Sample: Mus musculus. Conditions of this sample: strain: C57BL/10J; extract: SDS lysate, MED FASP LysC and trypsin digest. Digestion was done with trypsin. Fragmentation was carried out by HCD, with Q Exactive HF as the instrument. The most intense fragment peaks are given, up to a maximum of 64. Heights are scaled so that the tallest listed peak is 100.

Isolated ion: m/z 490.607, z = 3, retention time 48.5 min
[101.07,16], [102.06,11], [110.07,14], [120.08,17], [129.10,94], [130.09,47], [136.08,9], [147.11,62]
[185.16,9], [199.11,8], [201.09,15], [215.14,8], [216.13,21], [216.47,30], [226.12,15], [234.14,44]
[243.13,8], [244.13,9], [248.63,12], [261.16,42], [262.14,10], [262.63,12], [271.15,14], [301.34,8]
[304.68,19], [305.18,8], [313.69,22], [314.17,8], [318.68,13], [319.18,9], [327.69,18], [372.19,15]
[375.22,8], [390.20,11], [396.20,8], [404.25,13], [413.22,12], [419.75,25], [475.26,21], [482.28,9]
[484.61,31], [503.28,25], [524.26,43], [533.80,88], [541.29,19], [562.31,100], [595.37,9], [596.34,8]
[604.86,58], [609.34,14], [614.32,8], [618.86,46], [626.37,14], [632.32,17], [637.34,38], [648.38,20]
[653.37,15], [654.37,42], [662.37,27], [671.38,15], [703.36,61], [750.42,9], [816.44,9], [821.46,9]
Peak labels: y1+ +K = 147.11, y2+ +N = 261.16, y3+ +E = 390.20, y4+ +L = 503.28, y5+ +E = 632.32, y6+ +A = 703.36, y7+ +I = 816.44, y11++ = 671.38, b3+ +QQR = 413.22, b4+ +Q = 541.29, b4++ = 271.15, b5+ +L = 654.37, b5++ = 327.69, b7++ +IA = 419.75, y1-H2O+ = 129.10, y1-NH3+ = 130.09, y2-NH3+ = 244.13, y3-H2O+ = 372.19, y5-H2O+ = 614.32, y11-H2O++ = 662.37, b3-NH3+ = 396.20, b4-NH3+ = 524.26, b4-H2O++ = 262.14, b4-NH3++ = 262.63, b5-NH3+ = 637.34, b5-H2O++ = 318.68, b5-NH3++ = 319.18, b6-NH3+ = 750.42, b6-H2O++ = 375.22, b7-NH3+ = 821.46, b8-H2O++ = 475.26, a1+ = 101.07, a5+ = 626.37, parent-H2O+++ = 484.61, int AE = 201.09, int EL-CO = 215.14, int EL = 243.13, int IAE = 314.17, imm E = 102.06
ID: QQRQLIAELENK [0.99]
Molecular formula: C62H108N20O21
Calculated mass: 1468.7998 Da
Backbone bonds with an ion: 10 of 11
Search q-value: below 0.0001
Measured neutral mass: 1468.799 Da
Order taken from the database: Q2-R3